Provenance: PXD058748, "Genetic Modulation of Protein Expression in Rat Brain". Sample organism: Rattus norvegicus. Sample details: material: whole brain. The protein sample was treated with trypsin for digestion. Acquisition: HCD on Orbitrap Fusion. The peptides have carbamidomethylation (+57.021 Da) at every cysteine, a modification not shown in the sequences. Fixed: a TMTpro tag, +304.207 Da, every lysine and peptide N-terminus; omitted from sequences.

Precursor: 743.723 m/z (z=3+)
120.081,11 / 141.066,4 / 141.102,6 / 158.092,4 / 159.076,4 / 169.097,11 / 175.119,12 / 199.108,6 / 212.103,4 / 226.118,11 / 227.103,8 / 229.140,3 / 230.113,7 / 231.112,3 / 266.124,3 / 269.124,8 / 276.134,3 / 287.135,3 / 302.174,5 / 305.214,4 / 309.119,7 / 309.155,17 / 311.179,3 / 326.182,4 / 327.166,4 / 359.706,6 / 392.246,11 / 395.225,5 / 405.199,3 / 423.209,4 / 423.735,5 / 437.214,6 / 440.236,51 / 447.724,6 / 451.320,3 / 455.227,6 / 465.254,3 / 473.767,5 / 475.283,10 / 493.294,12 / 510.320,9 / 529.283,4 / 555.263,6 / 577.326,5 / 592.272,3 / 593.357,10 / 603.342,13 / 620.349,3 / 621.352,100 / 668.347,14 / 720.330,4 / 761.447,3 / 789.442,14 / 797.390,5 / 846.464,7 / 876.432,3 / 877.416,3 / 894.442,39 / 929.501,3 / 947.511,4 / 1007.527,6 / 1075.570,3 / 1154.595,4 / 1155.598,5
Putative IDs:
  STQPAGTQFLPELDHQR	99%
Mods: only the fixed ones
Chemical formula: C91[13C]7H154N26[15N]2O31
Bond coverage: 14 of 16
Neutral mass: 2228.147 Da
Order not fixed by the main ion series: P4-A5, H15-Q16
Peak identities:
imm. F: 120.081
int GT-18: 141.066
int PA-28: 141.102
y_1-17: 158.092
int GT: 159.076
int PA: 169.097
y_1: 175.119
int PE-28: 199.108
int TQ-18: 212.103
int QP: 226.118
int PE: 227.103
int TQ: 230.113
int HQ: 266.124
int GTQ-18: 269.124
int QF: 276.134
int GTQ: 287.135
tag ion: 305.214
int TQP-18: 309.155
int TQP: 327.166
b_1: 392.246
y_3-17: 423.209
y_3: 440.236
y_7^2: 447.724
int PAGTQ: 455.227
b_2-18: 475.283
b_2: 493.294
y_4: 555.263
int PELDH: 592.272
a_3: 593.357
b_3-18: 603.342
b_3: 621.352
y_5: 668.347
int PELDHQ: 720.330
a_5: 761.447
b_5: 789.442
y_6: 797.390
b_6: 846.464
y_7-18: 876.432
y_7-17: 877.416
y_7: 894.442
b_7-18: 929.501
b_7: 947.511
y_8: 1007.527
b_8: 1075.570
y_9: 1154.595
y_9 13C: 1155.598